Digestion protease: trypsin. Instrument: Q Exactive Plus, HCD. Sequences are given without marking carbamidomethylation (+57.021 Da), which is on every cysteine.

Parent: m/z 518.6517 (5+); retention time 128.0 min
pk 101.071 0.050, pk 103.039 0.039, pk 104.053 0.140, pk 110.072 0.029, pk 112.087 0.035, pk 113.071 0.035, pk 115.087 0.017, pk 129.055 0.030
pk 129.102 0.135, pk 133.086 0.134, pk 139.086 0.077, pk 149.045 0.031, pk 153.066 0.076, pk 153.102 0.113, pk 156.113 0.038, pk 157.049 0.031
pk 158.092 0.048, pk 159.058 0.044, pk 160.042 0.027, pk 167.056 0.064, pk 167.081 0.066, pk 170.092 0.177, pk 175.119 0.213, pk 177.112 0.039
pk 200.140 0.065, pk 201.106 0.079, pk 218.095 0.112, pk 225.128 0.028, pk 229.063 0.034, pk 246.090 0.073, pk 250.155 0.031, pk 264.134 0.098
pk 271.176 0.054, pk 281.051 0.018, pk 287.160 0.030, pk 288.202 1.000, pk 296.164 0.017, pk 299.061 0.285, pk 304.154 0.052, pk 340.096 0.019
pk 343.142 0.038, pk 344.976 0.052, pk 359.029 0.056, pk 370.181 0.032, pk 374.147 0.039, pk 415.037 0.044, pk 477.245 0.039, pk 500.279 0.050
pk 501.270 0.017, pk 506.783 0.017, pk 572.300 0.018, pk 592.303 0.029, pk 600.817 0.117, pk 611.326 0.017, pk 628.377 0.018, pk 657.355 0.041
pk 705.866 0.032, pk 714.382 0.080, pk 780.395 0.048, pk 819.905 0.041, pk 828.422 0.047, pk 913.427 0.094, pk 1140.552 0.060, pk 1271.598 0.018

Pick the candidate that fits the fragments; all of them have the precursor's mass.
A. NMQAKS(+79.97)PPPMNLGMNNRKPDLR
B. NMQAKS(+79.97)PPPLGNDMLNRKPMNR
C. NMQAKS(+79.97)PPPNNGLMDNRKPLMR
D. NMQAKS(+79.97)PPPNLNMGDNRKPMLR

The answer is A. For the b and y ions, the match counts are 12 for A, 4 for B, 4 for C and 5 for D.

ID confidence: 0.99
Peak annotations:
- y1, 175.119
- y2, 288.202
- y4, 500.279
- y5, 628.377
- y8++, 506.783
- y9++, 572.300
- y10++, 600.817
- y11++, 657.355
- y12++, 714.382
- y14++, 828.422
- b2, 246.090
- b3, 374.147
- y1-NH3, 158.092
- y2-NH3, 271.176
- y10-NH3++, 592.303
- y12-NH3++, 705.866
- y14-NH3++, 819.905
- b2-NH3, 229.063
- b7-H3PO4++, 370.181
- a2, 218.095
- AK internal, 200.140
- PMN internal, 343.142
- Imm-Q, 101.071
- Imm-M, 104.053
- Imm-R-NH3, 112.087